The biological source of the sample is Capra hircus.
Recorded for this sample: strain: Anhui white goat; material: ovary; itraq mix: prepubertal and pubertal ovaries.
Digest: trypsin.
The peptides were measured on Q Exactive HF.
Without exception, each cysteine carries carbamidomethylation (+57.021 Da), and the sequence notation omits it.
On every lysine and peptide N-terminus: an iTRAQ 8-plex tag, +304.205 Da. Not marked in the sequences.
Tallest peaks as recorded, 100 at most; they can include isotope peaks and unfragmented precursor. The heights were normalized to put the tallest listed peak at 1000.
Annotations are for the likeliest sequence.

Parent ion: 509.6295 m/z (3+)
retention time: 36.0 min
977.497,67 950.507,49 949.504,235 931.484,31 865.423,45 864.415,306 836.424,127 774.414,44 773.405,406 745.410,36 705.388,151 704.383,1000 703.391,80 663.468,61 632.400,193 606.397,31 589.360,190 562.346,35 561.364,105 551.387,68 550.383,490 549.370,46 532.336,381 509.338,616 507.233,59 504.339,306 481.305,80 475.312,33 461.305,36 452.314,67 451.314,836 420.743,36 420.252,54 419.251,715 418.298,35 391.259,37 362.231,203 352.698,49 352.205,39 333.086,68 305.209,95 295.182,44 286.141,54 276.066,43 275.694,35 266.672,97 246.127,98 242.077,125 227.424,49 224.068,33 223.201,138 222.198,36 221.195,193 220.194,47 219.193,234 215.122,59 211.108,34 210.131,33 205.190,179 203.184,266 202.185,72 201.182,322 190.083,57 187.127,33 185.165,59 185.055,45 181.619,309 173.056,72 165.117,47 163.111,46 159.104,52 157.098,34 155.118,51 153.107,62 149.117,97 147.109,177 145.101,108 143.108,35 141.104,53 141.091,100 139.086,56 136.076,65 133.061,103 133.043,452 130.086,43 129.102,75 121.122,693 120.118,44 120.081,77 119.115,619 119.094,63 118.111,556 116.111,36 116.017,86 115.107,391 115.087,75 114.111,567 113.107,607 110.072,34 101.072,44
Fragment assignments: none
Assignment: unidentified